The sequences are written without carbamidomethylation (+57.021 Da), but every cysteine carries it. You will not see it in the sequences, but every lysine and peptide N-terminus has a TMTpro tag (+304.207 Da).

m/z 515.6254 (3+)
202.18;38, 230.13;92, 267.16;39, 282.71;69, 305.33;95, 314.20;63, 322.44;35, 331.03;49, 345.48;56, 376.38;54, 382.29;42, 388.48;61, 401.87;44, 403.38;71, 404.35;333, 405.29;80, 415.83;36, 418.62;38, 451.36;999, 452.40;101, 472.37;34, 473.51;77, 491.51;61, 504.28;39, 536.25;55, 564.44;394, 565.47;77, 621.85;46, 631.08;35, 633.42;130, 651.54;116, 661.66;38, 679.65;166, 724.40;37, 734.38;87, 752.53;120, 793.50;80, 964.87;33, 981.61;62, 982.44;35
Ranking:
1. VCSTNDLK (high, 99%)
Matched intensity: 65%; Bond coverage: 5 of 7; Source protein: Poly [ADP-ribose] polymerase 1 (PARP1, P09874); Residues: 255-262; Order not shown by the fragments: C2-S3, D6-L7
Peak identities:
202.18;38 = none, 230.13;92 = none, 267.16;39 = none, 282.71;69 = none, 305.33;95 = none, 314.20;63 = none, 322.44;35 = none, 331.03;49 = none, 345.48;56 = none, 376.38;54 = a1, 382.29;42 = none, 388.48;61 = none, 401.87;44 = none, 403.38;71 = none, 404.35;333 = b1, 405.29;80 = b1 isotope, 415.83;36 = none, 418.62;38 = none, 451.36;999 = y1, 452.40;101 = y1 isotope, 472.37;34 = none, 473.51;77 = none, 491.51;61 = none, 504.28;39 = none, 536.25;55 = none, 564.44;394 = y2 or b2, 565.47;77 = none, 621.85;46 = none, 631.08;35 = none, 633.42;130 = b3-H2O, 651.54;116 = b3, 661.66;38 = none, 679.65;166 = y3, 724.40;37 = none, 734.38;87 = b4-H2O, 752.53;120 = b4, 793.50;80 = y4, 964.87;33 = none, 981.61;62 = none, 982.44;35 = none

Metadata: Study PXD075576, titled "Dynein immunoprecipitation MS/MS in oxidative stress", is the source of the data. Sample species: Homo sapiens. The study examines how oxidative stress triggers dynein-driven perinuclear clustering of organelles and whether this changes dynein's protein interactions. Dynein was immunoprecipitated from human cells under oxidative stress and control conditions, and co-precipitated proteins were quantified by TMT multiplexing. Digestion was done with trypsin. Fragmentation: HCD; instrument: Orbitrap Eclipse. The fragment scans are low resolution (about ±0.5 m/z).